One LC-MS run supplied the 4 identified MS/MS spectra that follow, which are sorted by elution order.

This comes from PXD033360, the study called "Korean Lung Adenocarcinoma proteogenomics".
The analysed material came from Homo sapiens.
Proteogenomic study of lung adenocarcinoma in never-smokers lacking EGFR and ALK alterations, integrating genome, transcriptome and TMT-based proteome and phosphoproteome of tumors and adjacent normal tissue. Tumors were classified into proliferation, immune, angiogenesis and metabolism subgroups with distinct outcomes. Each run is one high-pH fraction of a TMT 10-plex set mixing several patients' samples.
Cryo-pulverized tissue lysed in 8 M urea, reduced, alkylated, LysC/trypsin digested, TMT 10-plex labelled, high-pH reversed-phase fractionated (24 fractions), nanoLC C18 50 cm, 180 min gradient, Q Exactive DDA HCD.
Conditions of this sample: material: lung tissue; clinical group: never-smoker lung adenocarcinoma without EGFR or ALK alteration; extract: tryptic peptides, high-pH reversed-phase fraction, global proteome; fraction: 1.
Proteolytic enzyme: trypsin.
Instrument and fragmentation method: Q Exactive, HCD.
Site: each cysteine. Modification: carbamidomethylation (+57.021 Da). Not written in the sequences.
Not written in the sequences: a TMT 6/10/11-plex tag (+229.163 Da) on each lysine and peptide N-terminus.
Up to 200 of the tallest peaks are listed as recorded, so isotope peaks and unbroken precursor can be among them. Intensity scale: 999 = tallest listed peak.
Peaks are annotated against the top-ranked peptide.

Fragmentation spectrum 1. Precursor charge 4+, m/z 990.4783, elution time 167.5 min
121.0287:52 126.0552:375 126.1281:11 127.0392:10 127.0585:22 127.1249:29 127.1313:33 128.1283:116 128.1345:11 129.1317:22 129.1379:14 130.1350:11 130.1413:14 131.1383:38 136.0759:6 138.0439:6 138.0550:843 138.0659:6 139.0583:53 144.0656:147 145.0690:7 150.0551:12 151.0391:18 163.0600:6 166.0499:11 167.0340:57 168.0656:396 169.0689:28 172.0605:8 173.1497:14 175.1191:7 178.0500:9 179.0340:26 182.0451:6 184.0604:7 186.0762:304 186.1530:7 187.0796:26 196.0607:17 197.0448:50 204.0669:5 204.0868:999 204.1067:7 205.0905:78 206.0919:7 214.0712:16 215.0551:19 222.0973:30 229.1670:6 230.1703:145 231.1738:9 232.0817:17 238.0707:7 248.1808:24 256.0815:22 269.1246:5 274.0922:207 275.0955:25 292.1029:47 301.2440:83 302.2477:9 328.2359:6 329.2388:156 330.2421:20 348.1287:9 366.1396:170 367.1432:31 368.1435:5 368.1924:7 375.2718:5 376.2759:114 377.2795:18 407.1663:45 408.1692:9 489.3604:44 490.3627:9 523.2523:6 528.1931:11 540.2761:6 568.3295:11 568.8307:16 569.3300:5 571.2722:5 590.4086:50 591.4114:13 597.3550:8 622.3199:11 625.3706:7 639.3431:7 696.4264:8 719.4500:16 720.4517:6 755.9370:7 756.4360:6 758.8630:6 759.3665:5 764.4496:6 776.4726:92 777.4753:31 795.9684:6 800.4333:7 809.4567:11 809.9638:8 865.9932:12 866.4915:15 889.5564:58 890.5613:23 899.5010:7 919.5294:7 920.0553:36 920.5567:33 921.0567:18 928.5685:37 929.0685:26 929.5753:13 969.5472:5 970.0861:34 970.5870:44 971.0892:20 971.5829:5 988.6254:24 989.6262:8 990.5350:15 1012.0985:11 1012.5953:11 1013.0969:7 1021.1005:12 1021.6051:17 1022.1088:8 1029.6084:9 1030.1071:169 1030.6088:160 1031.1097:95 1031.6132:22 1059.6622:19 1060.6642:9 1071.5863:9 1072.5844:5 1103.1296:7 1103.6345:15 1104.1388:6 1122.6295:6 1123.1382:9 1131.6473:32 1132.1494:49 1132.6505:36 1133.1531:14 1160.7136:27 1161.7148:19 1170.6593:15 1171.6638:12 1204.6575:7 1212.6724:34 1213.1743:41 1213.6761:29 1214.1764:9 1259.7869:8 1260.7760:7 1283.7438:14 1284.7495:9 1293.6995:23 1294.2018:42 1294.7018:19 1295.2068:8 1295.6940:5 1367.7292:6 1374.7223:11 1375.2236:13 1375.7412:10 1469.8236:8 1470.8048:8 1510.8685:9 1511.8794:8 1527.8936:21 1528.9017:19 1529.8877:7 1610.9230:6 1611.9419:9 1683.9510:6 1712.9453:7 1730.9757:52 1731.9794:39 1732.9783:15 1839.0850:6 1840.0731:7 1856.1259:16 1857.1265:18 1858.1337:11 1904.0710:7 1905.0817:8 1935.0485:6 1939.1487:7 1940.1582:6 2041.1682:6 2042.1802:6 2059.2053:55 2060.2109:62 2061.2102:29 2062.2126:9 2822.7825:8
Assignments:
126.1281	reporter
127.1249	reporter
127.1313	reporter
128.1283	reporter
128.1345	reporter
129.1317	reporter
129.1379	reporter
130.1350	reporter
130.1413	reporter
131.1383	reporter
138.0550	HexNAc fragment oxonium
139.0583	HexNAc fragment oxonium 13C
144.0656	HexNAc fragment oxonium
145.0690	HexNAc fragment oxonium 13C
168.0656	HexNAc-2H2O oxonium
169.0689	HexNAc-2H2O oxonium 13C
186.0762	HexNAc-H2O oxonium
187.0796	HexNAc-H2O oxonium 13C
204.0868	HexNAc oxonium
205.0905	HexNAc oxonium 13C
206.0919	HexNAc oxonium 13C2
230.1703	intact tag
231.1738	intact tag 13C
269.1246	internal PGN
301.2440	a1
302.2477	a1 13C
329.2388	b1
330.2421	b1 13C
366.1396	HexHexNAc oxonium
367.1432	HexHexNAc oxonium 13C
368.1435	HexHexNAc oxonium 13C2
368.1924	internal PGNV
376.2759	y1
377.2795	y1 13C
489.3604	y2
490.3627	y2 13C
528.1931	Hex2HexNAc oxonium
540.2761	internal PGNVTA
590.4086	y3
591.4114	y3 13C
719.4500	y4
720.4517	y4 13C
776.4726	y5
777.4753	y5 13C
889.5564	y6
890.5613	y6 13C
928.5685	Y0²⁺
929.0685	Y0²⁺ 13C
929.5753	Y0²⁺ 13C2
988.6254	y7
989.6262	y7 13C
1030.1071	Y1²⁺
1030.6088	Y1²⁺ 13C
1031.1097	Y1²⁺ 13C2
1031.6132	Y1²⁺ 13C3
1059.6622	y8
1060.6642	y8 13C
1131.6473	Y2²⁺
1132.1494	Y2²⁺ 13C
1132.6505	Y2²⁺ 13C2
1133.1531	Y2²⁺ 13C3
1160.7136	y9
1161.7148	y9 13C
1212.6724	Y3²⁺
1213.1743	Y3²⁺ 13C
1213.6761	Y3²⁺ 13C2
1214.1764	Y3²⁺ 13C3
1293.6995	Y4²⁺
1294.2018	Y4²⁺ 13C
1294.7018	Y4²⁺ 13C2
1295.2068	Y4²⁺ 13C3
1374.7223	Y5²⁺
1375.2236	Y5²⁺ 13C
1527.8936	y13
1528.9017	y13 13C
1856.1259	Y0
1857.1265	Y0 13C
1858.1337	Y0 13C2
2059.2053	Y1
2060.2109	Y1 13C
2061.2102	Y1 13C2
2062.2126	Y1 13C3
Interpretation: VPGNVTAVLGETLK plus an N-glycan near 2102 Da; its composition is open, taking the precursor as the M+1 isotope peak, fairly high

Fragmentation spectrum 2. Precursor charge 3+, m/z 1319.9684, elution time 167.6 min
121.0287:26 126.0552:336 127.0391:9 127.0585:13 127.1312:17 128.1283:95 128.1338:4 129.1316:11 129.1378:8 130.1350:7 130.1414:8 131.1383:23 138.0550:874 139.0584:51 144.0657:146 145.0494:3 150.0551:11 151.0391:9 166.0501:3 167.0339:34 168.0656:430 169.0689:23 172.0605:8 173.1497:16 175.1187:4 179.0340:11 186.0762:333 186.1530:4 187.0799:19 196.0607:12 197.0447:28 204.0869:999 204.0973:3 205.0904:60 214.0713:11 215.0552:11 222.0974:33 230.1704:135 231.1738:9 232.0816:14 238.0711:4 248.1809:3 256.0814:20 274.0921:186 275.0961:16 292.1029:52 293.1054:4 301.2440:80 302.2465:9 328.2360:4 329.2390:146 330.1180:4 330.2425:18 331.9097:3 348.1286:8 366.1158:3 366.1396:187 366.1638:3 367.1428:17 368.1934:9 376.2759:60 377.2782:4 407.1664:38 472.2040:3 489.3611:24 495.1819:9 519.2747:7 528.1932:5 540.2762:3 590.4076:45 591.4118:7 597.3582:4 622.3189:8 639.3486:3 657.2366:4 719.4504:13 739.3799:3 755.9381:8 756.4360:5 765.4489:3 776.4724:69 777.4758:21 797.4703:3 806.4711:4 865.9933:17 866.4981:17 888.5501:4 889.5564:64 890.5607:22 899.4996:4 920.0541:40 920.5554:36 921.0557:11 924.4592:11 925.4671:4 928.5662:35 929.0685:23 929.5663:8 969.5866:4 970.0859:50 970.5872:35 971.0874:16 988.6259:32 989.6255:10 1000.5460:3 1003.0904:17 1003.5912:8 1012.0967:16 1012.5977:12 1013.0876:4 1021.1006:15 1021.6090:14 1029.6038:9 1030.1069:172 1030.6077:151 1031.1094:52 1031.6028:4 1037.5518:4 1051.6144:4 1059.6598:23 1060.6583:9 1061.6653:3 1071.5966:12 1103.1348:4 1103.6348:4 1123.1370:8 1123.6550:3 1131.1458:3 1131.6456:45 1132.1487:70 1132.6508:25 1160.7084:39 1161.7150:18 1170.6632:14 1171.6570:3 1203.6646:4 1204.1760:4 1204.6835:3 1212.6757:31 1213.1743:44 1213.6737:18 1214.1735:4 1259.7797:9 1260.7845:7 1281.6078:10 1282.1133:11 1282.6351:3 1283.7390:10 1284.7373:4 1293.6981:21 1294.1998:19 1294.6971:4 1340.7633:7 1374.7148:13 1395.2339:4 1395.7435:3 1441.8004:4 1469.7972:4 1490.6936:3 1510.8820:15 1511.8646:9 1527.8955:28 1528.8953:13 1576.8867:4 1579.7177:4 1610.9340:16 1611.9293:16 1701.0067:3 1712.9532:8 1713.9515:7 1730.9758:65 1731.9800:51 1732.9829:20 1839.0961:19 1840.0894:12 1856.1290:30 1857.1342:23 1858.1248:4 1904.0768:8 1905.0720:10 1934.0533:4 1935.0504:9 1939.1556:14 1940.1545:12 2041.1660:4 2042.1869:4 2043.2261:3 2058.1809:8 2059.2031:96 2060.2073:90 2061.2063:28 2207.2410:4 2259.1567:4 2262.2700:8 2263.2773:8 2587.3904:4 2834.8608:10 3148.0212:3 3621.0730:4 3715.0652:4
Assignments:
127.1312	reporter
128.1283	reporter
128.1338	reporter
129.1316	reporter
129.1378	reporter
130.1350	reporter
130.1414	reporter
131.1383	reporter
138.0550	HexNAc fragment oxonium
139.0584	HexNAc fragment oxonium 13C
144.0657	HexNAc fragment oxonium
168.0656	HexNAc-2H2O oxonium
169.0689	HexNAc-2H2O oxonium 13C
186.0762	HexNAc-H2O oxonium
187.0799	HexNAc-H2O oxonium 13C
204.0869	HexNAc oxonium
205.0904	HexNAc oxonium 13C
230.1704	intact tag
231.1738	intact tag 13C
301.2440	a1
302.2465	a1 13C
329.2390	b1
330.2425	b1 13C
366.1396	HexHexNAc oxonium
367.1428	HexHexNAc oxonium 13C
368.1934	internal PGNV
376.2759	y1
377.2782	y1 13C
489.3611	y2
540.2762	internal PGNVTA
590.4076	y3
591.4118	y3 13C
719.4504	y4
776.4724	y5
777.4758	y5 13C
889.5564	y6
890.5607	y6 13C
928.5662	Y0²⁺
929.0685	Y0²⁺ 13C
929.5663	Y0²⁺ 13C2
988.6259	y7
989.6255	y7 13C
1030.1069	Y1²⁺
1030.6077	Y1²⁺ 13C
1031.1094	Y1²⁺ 13C2
1031.6028	Y1²⁺ 13C3
1059.6598	y8
1060.6583	y8 13C
1061.6653	y8 13C2
1131.6456	Y2²⁺
1132.1487	Y2²⁺ 13C
1132.6508	Y2²⁺ 13C2
1160.7084	y9
1161.7150	y9 13C
1212.6757	Y3²⁺
1213.1743	Y3²⁺ 13C
1213.6737	Y3²⁺ 13C2
1214.1735	Y3²⁺ 13C3
1293.6981	Y4²⁺
1294.1998	Y4²⁺ 13C
1294.6971	Y4²⁺ 13C2
1374.7148	Y5²⁺
1510.8820	y13-NH3
1527.8955	y13
1528.8953	y13 13C
1856.1290	Y0
1857.1342	Y0 13C
1858.1248	Y0 13C2
2059.2031	Y1
2060.2073	Y1 13C
2061.2063	Y1 13C2
Interpretation: VPGNVTAVLGETLK with an N-glycan of about 2102 Da, composition not settled, fairly high

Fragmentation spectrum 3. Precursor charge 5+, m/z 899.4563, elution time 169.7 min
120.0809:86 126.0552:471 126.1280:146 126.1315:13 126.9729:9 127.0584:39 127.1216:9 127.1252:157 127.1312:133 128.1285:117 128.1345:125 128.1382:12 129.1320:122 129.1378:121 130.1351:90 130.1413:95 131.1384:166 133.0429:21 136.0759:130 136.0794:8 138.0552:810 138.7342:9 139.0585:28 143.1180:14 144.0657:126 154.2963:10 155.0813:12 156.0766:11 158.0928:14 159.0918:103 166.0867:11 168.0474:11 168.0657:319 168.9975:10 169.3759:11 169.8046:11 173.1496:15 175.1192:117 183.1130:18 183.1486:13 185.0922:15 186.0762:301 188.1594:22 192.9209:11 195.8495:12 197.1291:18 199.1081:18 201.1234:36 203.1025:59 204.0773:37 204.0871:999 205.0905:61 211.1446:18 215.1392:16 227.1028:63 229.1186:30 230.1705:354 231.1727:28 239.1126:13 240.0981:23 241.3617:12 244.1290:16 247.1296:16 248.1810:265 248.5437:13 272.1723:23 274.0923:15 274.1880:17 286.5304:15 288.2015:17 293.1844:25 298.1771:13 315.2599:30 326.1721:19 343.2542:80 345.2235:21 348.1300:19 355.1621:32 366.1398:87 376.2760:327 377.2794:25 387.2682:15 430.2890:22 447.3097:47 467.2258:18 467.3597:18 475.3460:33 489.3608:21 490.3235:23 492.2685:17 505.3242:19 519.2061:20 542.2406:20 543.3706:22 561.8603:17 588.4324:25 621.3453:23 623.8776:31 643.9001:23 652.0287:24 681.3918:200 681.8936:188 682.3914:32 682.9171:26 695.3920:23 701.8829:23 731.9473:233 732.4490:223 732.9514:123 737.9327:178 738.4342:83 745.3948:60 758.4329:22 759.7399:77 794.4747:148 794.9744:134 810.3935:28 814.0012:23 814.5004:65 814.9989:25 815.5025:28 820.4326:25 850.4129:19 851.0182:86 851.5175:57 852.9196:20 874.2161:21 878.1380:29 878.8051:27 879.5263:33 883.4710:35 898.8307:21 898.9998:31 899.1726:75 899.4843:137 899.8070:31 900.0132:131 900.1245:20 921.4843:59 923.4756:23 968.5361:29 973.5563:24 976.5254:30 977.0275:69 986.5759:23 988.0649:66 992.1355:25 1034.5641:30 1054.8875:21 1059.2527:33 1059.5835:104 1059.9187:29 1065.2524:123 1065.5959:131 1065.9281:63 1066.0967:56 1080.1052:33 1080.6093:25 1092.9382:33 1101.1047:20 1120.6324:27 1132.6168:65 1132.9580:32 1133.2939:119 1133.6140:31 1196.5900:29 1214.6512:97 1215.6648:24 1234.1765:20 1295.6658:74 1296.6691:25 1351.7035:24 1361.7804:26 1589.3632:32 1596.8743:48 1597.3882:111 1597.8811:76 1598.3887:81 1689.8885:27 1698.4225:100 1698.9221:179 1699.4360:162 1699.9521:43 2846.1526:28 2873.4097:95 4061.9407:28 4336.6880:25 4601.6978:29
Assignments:
126.1280	reporter
126.1315	reporter
127.1216	reporter
127.1252	reporter
127.1312	reporter
128.1285	reporter
128.1345	reporter
128.1382	reporter
129.1320	reporter
129.1378	reporter
130.1351	reporter
130.1413	reporter
131.1384	reporter
133.0429	imm C(cam)
138.0552	HexNAc fragment oxonium
139.0585	HexNAc fragment oxonium 13C
144.0657	HexNAc fragment oxonium
168.0657	HexNAc-2H2O oxonium
175.1192	y1
183.1130	internal SL-H2O
186.0762	HexNAc-H2O oxonium
197.1291	internal LT-H2O
201.1234	internal SL
204.0871	HexNAc oxonium
205.0905	HexNAc oxonium 13C
215.1392	internal LT
229.1186	internal DL
230.1705	intact tag
231.1727	intact tag 13C
315.2599	a1
343.2542	b1
345.2235	y3
366.1398	HexHexNAc oxonium
430.2890	b2
543.3706	b3
623.8776	b9²⁺
681.3918	b10²⁺
681.8936	b10²⁺ 13C
682.3914	b10²⁺ 13C2
737.9327	b11²⁺
738.4342	b11²⁺ 13C
794.4747	b12²⁺
794.9744	b12²⁺ 13C
820.4326	y7
851.0182	b13²⁺
851.5175	b13²⁺ 13C
878.8051	b22³⁺
879.5263	b14²⁺
921.4843	y8
1034.5641	y9
1080.1052	b18²⁺
1080.6093	b18²⁺ 13C
1132.6168	Y1³⁺
1132.9580	Y1³⁺ 13C
1133.2939	Y1³⁺ 13C2
1361.7804	b10
1596.8743	Y0²⁺
1597.3882	Y0²⁺ 13C
1597.8811	Y0²⁺ 13C2
1598.3887	Y0²⁺ 13C3
1698.4225	Y1²⁺
1698.9221	Y1²⁺ 13C
1699.4360	Y1²⁺ 13C2
1699.9521	Y1²⁺ 13C3
Interpretation: LSLHRPALEDLLLGSEAN(HexNAc4Hex3)LTCTLTGLR via the M+2 peak, fairly high

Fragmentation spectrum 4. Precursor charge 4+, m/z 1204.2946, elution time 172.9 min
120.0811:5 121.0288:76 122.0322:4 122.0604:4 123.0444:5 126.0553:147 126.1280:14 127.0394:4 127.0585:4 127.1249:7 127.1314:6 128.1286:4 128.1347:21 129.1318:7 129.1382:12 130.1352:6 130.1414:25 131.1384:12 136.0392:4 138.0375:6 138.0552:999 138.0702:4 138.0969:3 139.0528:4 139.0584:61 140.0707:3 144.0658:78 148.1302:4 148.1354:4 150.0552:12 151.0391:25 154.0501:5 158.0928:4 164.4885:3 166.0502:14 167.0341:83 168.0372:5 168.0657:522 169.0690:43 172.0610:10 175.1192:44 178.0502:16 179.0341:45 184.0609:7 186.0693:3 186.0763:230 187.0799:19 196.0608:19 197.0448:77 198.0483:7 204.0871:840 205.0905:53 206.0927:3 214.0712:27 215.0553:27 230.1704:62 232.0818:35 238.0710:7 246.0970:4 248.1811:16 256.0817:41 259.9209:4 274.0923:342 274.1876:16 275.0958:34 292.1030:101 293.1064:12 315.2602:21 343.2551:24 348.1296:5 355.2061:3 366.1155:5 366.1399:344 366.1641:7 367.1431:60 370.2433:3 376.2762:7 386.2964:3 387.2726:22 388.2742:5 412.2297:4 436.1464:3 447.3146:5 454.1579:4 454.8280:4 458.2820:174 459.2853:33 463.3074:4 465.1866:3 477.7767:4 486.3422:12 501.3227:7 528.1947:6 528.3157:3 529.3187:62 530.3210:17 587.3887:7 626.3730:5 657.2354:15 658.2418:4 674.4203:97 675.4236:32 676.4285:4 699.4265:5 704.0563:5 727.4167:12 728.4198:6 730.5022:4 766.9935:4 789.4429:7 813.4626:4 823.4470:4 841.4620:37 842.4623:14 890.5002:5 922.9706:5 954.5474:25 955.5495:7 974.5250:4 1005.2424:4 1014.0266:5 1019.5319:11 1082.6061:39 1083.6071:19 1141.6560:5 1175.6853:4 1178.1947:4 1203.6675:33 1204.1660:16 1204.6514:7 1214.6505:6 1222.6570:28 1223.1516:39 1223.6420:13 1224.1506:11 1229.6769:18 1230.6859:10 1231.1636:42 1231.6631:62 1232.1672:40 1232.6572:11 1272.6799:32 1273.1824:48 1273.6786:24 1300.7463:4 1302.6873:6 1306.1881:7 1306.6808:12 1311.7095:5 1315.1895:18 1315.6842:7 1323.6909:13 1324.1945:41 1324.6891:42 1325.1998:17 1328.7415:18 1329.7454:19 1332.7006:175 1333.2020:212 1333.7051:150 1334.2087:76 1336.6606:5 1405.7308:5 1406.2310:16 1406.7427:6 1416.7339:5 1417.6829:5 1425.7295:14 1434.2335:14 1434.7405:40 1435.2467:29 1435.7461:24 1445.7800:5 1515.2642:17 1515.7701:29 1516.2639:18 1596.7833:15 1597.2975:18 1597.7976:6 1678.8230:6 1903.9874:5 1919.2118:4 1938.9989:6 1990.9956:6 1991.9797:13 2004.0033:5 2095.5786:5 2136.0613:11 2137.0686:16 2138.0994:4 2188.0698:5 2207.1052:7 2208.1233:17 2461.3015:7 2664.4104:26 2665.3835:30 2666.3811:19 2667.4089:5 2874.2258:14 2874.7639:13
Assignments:
126.1280	reporter
127.1249	reporter
127.1314	reporter
128.1286	reporter
128.1347	reporter
129.1318	reporter
129.1382	reporter
130.1352	reporter
130.1414	reporter
131.1384	reporter
138.0552	HexNAc fragment oxonium
144.0658	HexNAc fragment oxonium
168.0657	HexNAc-2H2O oxonium
169.0690	HexNAc-2H2O oxonium 13C
175.1192	y1
186.0763	HexNAc-H2O oxonium
187.0799	HexNAc-H2O oxonium 13C
204.0871	HexNAc oxonium
205.0905	HexNAc oxonium 13C
206.0927	HexNAc oxonium 13C2
230.1704	intact tag
274.1876	y2
315.2602	a1
343.2551	b1
366.1399	HexHexNAc oxonium
367.1431	HexHexNAc oxonium 13C
387.2726	y3
388.2742	y3 13C
458.2820	b2
459.2853	b2 13C
486.3422	y4
529.3187	b3
530.3210	b3 13C
674.4203	y6
675.4236	y6 13C
676.4285	y6 13C2
699.4265	a5
727.4167	b5
728.4198	b5 13C
813.4626	a6
841.4620	b6
842.4623	b6 13C
954.5474	b7
955.5495	b7 13C
1019.5319	y9
1082.6061	b8
1083.6071	b8 13C
1229.6769	b9
1230.6859	b9 13C
1231.1636	Y0²⁺
1231.6631	Y0²⁺ 13C
1232.1672	Y0²⁺ 13C2
1300.7463	a10
1328.7415	b10
1329.7454	b10 13C
1332.7006	Y1²⁺
1333.2020	Y1²⁺ 13C
1333.7051	Y1²⁺ 13C2
1334.2087	Y1²⁺ 13C3
1434.2335	Y2²⁺
1434.7405	Y2²⁺ 13C
1435.2467	Y2²⁺ 13C2
1435.7461	Y2²⁺ 13C3
1515.2642	Y3²⁺
1515.7701	Y3²⁺ 13C
1516.2639	Y3²⁺ 13C2
2664.4104	Y1
Interpretation: LDAPTNLQFVNETDSTVLVR with an N-glycan of about 2353 Da, composition not settled, fairly high